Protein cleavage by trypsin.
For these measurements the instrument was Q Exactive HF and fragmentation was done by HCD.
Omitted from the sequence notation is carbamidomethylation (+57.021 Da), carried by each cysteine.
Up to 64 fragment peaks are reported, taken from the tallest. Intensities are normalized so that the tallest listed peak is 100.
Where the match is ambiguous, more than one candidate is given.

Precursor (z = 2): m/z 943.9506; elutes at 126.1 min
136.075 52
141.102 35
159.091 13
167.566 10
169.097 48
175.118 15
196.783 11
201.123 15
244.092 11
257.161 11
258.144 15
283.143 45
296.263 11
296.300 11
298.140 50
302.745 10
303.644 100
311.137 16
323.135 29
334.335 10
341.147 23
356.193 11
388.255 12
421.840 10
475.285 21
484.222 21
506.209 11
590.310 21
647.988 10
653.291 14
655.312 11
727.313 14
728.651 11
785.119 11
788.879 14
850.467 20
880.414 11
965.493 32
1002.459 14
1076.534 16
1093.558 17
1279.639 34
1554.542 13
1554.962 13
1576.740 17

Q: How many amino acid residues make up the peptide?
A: It has 15 residues.

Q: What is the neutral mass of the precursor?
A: Applying (m/z − 1.00728) × 2 yields 1885.887 Da.

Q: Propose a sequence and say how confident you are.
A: FYPAEWQDFLDSLQK
Chance of being right: 0.99

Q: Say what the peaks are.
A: 136.075 [Y immonium] | 298.140 [int(PAE)] | 283.143 [a2] | 1279.639 [y10] | 965.493 [y8] | 475.285 [y4] | 590.310 [y5] | 850.467 [y7] | 1093.558 [y9] | 1576.740 [y13] | 1076.534 [y9-NH3] | 311.137 [b2] | 258.144 [y2-NH3] | 788.879 [y13^2+] | 159.091 [W immonium] | 388.255 [y3] | 257.161 [y2-H2O]

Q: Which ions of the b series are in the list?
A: b2.

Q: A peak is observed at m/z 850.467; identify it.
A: The signal at m/z 850.467 is annotated y7: the last 7 residues (FLDSLQK), charge 1+.

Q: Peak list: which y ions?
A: y3, y4, y5, y7, y8, y9, y10 and y13.

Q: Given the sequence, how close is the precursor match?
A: The m/z calculates to 943.9516, so the error is -1.1 ppm.